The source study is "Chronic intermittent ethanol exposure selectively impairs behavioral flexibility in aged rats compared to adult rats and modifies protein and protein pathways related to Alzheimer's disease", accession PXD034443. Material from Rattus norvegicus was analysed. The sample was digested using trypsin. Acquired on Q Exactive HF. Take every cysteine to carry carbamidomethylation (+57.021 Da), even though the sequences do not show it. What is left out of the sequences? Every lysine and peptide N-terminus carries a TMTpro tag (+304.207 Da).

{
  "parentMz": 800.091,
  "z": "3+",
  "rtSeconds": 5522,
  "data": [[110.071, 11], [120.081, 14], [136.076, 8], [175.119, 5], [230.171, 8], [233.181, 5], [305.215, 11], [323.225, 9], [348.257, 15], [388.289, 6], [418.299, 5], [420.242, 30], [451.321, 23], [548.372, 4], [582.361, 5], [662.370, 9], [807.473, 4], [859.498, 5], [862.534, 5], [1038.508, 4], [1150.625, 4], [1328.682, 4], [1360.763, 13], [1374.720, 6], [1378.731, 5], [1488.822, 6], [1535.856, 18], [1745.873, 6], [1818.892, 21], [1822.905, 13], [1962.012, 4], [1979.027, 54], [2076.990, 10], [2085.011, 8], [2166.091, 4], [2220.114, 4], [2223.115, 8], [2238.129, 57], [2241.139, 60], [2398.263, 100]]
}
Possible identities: unidentified